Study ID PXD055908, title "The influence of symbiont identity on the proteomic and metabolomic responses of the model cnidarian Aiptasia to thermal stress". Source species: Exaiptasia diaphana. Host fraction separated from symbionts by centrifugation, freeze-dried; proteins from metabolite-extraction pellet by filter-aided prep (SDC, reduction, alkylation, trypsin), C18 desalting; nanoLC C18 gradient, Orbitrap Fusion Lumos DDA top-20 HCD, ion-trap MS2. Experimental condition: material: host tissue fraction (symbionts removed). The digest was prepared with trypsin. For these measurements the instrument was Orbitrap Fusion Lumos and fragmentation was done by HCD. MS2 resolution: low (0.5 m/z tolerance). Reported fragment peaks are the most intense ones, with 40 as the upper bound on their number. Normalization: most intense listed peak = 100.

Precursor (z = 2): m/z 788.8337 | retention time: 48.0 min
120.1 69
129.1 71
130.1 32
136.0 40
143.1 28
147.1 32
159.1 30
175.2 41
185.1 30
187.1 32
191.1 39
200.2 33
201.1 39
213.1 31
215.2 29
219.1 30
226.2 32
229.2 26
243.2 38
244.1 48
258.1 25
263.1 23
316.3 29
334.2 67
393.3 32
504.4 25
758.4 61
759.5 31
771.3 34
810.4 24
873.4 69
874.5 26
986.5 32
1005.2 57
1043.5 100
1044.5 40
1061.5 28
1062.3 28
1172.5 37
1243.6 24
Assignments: 175.2 [y1], 393.3 [y3], 758.4 [y6], 873.4 [y7], 986.5 [y8], 1043.5 [y9], 1172.5 [y10], 1243.6 [y11], 219.1 [b2], 334.2 [b3], 201.1 [b2-H2O], 316.3 [b3-H2O], 191.1 [a2], 120.1 [Imm-F], 136.0 [Imm-Y], 759.5 [y6 iso1], 874.5 [y7 iso1], 1044.5 [y9 iso1]
Rank 1: AFDAEGIDYSDMSR (99%)
Modifications: none; Formula: C66H97N17O26S; Precursor error: +1.1 ppm; Backbone bonds with an ion: 9 of 13; Source protein: G domain-containing protein (A0A913XES7)